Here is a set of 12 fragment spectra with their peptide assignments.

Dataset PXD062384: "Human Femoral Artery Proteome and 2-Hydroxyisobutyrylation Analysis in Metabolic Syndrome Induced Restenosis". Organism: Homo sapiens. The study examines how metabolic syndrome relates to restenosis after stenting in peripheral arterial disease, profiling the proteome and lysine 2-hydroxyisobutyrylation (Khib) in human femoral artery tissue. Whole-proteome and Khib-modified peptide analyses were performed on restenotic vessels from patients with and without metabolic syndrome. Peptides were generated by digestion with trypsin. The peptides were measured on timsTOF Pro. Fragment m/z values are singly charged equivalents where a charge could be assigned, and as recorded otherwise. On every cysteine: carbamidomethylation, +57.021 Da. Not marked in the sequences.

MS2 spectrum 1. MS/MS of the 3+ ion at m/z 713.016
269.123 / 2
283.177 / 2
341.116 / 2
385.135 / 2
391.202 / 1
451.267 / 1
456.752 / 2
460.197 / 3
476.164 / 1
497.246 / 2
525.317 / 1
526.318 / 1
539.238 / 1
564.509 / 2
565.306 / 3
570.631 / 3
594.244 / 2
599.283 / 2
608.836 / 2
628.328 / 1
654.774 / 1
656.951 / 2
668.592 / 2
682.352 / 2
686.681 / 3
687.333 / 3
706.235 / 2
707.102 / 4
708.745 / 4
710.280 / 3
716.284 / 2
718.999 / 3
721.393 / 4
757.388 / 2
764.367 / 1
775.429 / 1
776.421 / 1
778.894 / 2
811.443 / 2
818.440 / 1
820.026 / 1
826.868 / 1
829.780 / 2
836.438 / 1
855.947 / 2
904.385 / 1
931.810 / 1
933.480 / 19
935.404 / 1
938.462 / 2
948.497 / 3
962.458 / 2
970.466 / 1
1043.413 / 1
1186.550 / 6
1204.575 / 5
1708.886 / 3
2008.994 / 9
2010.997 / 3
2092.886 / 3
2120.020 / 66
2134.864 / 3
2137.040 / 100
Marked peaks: y3 at 451.267 | y4 at 565.306 | y6 at 721.393 | y7 at 836.438 | y8 at 933.480 | y18 at 2008.994 | b11 at 1204.575 | y17-H2O 2+ at 938.462 | b8-H2O at 904.385 | b11-H2O at 1186.550 | parent at 2137.040
Possible identities: {"QDGESYKNPGKPDGVNYIR": 0.90}

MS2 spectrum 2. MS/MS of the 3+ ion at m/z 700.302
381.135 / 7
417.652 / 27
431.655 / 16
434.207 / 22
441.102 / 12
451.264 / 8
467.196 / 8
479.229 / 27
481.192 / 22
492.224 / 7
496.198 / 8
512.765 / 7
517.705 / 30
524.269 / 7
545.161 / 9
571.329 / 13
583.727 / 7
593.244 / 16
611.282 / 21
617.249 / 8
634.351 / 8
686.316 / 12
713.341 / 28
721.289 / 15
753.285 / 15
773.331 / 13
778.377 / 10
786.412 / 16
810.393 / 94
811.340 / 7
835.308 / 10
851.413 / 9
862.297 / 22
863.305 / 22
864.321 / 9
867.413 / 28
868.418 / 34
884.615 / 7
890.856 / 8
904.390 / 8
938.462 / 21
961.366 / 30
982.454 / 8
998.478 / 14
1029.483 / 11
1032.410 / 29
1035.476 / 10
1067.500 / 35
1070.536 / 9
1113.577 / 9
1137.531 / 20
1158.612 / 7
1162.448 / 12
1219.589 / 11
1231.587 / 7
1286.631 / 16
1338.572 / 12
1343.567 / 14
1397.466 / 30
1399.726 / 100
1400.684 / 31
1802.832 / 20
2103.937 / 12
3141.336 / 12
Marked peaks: y4 at 479.229 | y6 at 713.341 | y7 at 810.393 | y8 at 867.413 | y8 2+ at 434.207 | y9 at 938.462 | y10 at 1067.500 | y13 at 1400.684 | b4 at 545.161 | b7 at 862.297 | b7 2+ at 431.655 | b8 at 961.366 | b8 2+ at 481.192 | b9 at 1032.410 | b16 2+ at 890.856 | y12-H2O at 1219.589 | int. PHCT at 496.198 | b7 13C at 863.305
Possible identities: {"CHCSPGYVAEAGPPHCTAK": 0.99}

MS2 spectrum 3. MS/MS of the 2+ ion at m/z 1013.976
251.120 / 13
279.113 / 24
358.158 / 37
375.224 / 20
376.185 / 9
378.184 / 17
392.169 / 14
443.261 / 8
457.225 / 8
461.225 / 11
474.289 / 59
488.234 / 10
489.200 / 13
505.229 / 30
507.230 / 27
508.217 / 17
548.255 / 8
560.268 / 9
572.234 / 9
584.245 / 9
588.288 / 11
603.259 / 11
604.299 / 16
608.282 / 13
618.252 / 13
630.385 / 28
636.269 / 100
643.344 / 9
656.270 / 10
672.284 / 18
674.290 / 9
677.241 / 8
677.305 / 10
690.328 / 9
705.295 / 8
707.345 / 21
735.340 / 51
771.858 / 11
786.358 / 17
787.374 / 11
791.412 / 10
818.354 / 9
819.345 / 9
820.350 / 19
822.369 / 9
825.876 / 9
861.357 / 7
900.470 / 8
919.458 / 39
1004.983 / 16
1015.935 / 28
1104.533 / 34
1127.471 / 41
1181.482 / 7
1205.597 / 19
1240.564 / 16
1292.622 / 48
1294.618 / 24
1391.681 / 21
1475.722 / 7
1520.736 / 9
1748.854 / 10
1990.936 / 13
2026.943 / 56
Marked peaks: y3 at 375.224 | y4 at 474.289 | y6 at 630.385 | y8 at 919.458 | y10 at 1104.533 | y11 at 1205.597 | y12 at 1292.622 | y13 at 1391.681 | y14 at 1520.736 | y16 at 1748.854 | b2 at 279.113 | b3 at 378.184 | b4 at 507.230 | b5 at 636.269 | b6 at 735.340 | b7 at 822.369 | b5-H2O at 618.252 | a2 at 251.120 | a6 at 707.345 | parent-H2O 2+ at 1004.983 | parent at 2026.943 | int. FVE at 376.185 | int. FVEE at 505.229
Possible identities: {"MFVEEVSTGQECGVVLDK": 0.99}

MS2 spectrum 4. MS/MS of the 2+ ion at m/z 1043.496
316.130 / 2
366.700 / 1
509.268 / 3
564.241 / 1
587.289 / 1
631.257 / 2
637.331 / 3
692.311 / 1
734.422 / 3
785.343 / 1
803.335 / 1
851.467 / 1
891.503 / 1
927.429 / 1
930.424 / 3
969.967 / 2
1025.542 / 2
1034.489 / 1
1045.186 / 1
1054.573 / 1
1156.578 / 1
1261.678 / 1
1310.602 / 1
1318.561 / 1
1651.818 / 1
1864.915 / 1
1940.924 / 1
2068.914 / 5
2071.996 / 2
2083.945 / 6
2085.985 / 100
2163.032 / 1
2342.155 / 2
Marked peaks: y4 at 509.268 | y5 at 637.331 | y7 at 851.467 | y9 at 1025.542 | y10 at 1156.578 | y18 2+ at 969.967 | b6 at 587.289 | b9 at 930.424 | b13-H2O at 1318.561 | parent-H2O 2+ at 1034.489 | parent at 2085.985
Possible identities: {"FPLGGDDEVMSSTLQQFSK": 0.90}

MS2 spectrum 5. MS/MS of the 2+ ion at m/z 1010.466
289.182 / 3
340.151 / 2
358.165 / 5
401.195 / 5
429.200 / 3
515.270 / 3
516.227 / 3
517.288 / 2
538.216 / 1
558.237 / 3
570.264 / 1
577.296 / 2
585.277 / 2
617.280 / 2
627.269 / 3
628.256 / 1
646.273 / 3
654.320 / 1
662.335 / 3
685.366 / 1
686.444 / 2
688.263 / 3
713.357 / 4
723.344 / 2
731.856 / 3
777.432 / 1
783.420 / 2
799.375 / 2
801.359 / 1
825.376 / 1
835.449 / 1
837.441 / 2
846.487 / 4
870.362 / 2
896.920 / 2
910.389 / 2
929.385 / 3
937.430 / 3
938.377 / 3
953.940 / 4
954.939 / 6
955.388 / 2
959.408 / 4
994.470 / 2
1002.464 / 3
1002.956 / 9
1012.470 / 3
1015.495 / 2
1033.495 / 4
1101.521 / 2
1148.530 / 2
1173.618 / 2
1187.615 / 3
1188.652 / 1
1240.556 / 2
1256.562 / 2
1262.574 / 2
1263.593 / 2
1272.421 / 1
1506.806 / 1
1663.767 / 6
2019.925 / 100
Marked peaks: y5 at 662.335 | y8 at 1033.495 | y9 at 1148.530 | y10 at 1262.574 | y12 2+ at 731.856 | y16 2+ at 953.940 | b3 at 358.165 | b4 at 429.200 | b5 at 558.237 | b16 2+ at 937.430 | y8-H2O at 1015.495 | y12-NH3 2+ at 723.344 | b3-H2O at 340.151 | b6-H2O at 627.269 | parent at 2019.925
Possible identities: {"IDEAESLNDEELEEKEK": 0.99}

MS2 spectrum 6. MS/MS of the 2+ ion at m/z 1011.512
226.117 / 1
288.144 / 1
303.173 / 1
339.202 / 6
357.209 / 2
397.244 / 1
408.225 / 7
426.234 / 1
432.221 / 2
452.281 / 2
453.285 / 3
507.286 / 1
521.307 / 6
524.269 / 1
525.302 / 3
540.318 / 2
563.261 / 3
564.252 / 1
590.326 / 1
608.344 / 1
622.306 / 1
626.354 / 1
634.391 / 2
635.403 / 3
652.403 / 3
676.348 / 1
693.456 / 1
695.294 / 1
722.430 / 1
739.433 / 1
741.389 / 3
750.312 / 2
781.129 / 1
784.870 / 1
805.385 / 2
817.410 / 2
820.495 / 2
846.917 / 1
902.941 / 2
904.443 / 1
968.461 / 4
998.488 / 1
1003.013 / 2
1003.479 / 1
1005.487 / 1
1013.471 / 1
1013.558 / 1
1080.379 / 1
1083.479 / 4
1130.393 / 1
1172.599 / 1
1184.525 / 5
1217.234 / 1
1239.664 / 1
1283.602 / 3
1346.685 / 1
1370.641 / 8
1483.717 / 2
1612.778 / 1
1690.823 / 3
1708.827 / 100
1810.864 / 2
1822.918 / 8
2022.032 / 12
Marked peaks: y2 at 303.173 | y3 at 432.221 | y4 at 563.261 | y5 at 676.348 | y6 at 805.385 | y7 at 968.461 | y8 at 1083.479 | y9 at 1184.525 | y10 at 1283.602 | y11 at 1370.641 | y12 at 1483.717 | y14 at 1708.827 | b6 at 652.403 | b7 at 739.433 | b12 at 1346.685 | y14-H2O at 1690.823 | y15-NH3 2+ at 902.941 | b5-H2O at 521.307 | b6-H2O at 634.391 | b8-H2O at 820.495 | parent-NH3 2+ at 1003.013 | parent at 2022.032 | int. PQ at 226.117 | int. IPQ at 339.202 | int. SIPQ at 426.234 | int. PQLSV at 525.302 | int. PQLSVT at 626.354
Possible identities: {"LSIPQLSVTDYEIMEQR": 0.99}

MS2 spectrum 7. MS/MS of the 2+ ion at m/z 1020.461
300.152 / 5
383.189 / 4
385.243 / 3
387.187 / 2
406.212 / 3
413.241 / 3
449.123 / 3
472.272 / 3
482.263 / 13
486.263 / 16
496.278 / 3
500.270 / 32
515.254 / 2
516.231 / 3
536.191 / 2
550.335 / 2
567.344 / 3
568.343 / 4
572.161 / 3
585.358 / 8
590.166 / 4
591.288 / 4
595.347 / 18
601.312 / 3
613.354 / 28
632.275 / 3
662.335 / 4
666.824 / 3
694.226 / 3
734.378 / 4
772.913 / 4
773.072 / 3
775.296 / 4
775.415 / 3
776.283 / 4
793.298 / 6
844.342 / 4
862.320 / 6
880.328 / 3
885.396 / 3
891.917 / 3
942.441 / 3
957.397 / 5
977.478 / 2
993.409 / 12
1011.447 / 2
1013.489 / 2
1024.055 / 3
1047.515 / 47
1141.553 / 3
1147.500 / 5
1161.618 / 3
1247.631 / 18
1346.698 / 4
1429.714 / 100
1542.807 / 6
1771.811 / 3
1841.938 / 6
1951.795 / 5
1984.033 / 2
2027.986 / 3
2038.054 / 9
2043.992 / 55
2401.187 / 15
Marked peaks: y4 at 486.263 | y6 at 734.378 | y9 at 1047.515 | y11 at 1247.631 | y12 at 1346.698 | b6 at 694.226 | b7 at 793.298 | b8 at 880.328 | b9 at 993.409 | y9-H2O 2+ at 515.254 | b5-NH3 at 590.166 | b7-H2O at 775.296 | b7-NH3 at 776.283 | b8-H2O at 862.320 | parent-H2O 2+ at 1011.447 | int. CQC at 449.123
Possible identities: {"GTCQCSVSLPDTTFPVDR": 0.90}

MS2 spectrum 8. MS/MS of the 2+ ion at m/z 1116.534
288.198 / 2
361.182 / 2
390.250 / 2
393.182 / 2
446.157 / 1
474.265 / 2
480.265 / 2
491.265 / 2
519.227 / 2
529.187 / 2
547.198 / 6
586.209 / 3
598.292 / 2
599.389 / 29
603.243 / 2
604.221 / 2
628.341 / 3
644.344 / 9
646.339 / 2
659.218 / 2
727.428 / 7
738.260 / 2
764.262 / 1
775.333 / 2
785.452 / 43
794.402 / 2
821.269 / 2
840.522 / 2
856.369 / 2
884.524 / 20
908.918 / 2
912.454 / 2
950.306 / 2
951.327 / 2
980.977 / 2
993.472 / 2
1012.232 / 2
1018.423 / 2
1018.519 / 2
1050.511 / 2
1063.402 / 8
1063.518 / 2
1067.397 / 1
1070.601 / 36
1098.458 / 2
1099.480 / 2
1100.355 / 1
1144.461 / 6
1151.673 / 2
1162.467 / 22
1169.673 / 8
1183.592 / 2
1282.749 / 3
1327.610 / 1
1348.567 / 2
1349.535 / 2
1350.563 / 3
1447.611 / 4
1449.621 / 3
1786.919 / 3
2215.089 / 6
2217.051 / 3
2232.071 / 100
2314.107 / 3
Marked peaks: y2 at 288.198 | y5 at 599.389 | y7 at 785.452 | y8 at 884.524 | y9 at 1070.601 | y10 at 1169.673 | y11 at 1282.749 | y16 at 1786.919 | b5 at 446.157 | b6 at 547.198 | b7 at 604.221 | b8 at 764.262 | b9 at 821.269 | b10 at 950.306 | b11 at 1063.402 | b12 at 1162.467 | b13 at 1348.567 | b14 at 1447.611 | y10-H2O at 1151.673 | b6-H2O at 529.187 | b7-H2O at 586.209 | b12-H2O at 1144.461 | parent at 2232.071
Possible identities: {"SGEGDTGCGELVWVGEPLTLR": 0.99}

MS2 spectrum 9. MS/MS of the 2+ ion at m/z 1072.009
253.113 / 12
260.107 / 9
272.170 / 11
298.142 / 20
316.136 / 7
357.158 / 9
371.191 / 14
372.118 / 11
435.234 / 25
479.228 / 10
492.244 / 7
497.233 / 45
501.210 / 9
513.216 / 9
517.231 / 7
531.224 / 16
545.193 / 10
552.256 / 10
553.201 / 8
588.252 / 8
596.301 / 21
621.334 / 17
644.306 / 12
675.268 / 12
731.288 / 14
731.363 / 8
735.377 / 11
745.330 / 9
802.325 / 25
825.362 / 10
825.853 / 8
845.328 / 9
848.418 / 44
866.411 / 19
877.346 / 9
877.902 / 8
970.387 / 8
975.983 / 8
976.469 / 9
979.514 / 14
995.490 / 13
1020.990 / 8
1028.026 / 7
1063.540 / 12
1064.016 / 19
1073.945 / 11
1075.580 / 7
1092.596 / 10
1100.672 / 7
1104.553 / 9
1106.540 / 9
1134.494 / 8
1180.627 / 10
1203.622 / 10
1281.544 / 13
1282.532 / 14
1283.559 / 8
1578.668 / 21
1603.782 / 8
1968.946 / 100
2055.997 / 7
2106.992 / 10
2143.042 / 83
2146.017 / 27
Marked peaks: y2 at 272.170 | y3 at 435.234 | y5 at 621.334 | y6 at 735.377 | y7 at 866.411 | y8 at 979.514 | y9 at 1092.596 | y18 at 1968.946 | y19 at 2055.997 | b4 at 371.191 | b5 at 531.224 | b6 at 588.252 | b7 at 675.268 | y7-H2O at 848.418 | y9-NH3 at 1075.580 | y16-H2O 2+ at 877.902 | y18-H2O 2+ at 975.983 | y18-NH3 2+ at 976.469 | b5-H2O at 513.216 | b9-H2O at 845.328 | int. PVC at 357.158 | int. PVCGS at 501.210
Possible identities: {"SSPVCGSGMTSLLMNSVYPR": 0.90}

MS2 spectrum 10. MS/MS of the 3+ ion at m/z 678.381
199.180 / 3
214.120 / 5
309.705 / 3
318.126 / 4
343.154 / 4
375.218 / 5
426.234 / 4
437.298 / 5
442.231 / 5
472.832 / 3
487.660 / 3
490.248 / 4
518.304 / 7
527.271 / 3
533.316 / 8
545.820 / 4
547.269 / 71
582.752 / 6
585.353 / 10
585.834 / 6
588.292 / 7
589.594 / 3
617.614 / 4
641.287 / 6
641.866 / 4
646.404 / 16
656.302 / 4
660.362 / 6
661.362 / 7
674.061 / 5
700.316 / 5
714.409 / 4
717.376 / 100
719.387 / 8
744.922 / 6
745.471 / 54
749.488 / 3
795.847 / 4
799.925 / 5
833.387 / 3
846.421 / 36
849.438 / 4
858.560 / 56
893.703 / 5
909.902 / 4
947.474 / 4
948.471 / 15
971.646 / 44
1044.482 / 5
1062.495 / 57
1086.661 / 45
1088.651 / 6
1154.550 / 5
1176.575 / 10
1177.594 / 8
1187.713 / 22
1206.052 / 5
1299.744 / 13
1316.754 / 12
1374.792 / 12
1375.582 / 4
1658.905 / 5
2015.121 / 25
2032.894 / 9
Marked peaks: y3 at 375.218 | y4 at 490.248 | y5 at 547.269 | y6 at 660.362 | y7 at 717.376 | y8 at 846.421 | y9 at 947.474 | y10 at 1062.495 | y11 2+ at 588.292 | b5 at 533.316 | b6 at 646.404 | b7 at 745.471 | b8 at 858.560 | b9 at 971.646 | b10 at 1086.661 | b11 at 1187.713 | b12 at 1316.754 | b16 at 1658.905 | y10-H2O at 1044.482 | b11-H2O 2+ at 585.353 | b12-NH3 at 1299.744 | int. PGHIL at 518.304
Possible identities: {"KPGHILVLLDTEGLGDVEK": 0.99}

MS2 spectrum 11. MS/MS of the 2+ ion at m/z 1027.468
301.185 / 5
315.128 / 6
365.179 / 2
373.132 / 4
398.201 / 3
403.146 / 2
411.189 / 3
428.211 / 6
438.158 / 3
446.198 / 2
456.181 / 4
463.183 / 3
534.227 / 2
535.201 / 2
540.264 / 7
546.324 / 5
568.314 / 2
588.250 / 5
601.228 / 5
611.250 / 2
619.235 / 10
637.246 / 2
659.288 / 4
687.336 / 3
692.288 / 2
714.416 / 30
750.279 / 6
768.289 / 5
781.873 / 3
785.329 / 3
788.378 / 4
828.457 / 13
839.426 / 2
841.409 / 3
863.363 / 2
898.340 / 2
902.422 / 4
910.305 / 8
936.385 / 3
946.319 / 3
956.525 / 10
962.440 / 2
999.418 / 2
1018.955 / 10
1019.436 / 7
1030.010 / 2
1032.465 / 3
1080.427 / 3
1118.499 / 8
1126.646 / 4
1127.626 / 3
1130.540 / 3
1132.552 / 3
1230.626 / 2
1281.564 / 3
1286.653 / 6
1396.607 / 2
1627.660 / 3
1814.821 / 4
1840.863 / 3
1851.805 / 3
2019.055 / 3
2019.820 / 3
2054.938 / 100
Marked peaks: y6 at 546.324 | y8 at 714.416 | y9 at 828.457 | y10 at 956.525 | y13 at 1286.653 | y16 2+ at 841.409 | b4 at 373.132 | b6 at 637.246 | b7 at 768.289 | y15-H2O 2+ at 781.873 | b6-H2O at 619.235 | b7-H2O at 750.279 | b8-H2O at 910.305 | b10-H2O at 1080.427 | parent-NH3 2+ at 1018.955 | int. PAGTA at 398.201
Possible identities: {"EDAGTYMCVAQNPAGTALGK": 0.90}

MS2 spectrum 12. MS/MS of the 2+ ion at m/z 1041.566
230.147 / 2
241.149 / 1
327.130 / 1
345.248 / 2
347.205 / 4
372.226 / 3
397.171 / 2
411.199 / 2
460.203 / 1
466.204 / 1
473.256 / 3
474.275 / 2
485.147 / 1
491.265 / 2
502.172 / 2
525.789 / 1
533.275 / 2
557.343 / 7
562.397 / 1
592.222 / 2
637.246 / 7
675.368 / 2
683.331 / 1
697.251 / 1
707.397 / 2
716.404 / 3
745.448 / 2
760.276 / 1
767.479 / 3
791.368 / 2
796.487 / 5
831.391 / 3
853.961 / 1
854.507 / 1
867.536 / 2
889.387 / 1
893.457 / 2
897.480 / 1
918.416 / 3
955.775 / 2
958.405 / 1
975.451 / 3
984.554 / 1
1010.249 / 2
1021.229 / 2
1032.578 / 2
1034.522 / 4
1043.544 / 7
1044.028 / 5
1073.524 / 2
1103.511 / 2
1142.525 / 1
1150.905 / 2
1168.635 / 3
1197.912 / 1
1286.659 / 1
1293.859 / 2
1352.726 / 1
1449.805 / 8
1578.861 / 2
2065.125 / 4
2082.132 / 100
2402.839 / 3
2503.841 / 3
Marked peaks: y3 at 372.226 | y7 at 796.487 | y8 at 867.536 | y18 2+ at 984.554 | b4 at 491.265 | b7 at 831.391 | b12 at 1286.659 | y13-NH3 2+ at 675.368 | b4-H2O at 473.256 | parent-H2O 2+ at 1032.578 | parent at 2082.132
Possible identities: {"NFTKPQDGDVIAPLITPQK": 0.90}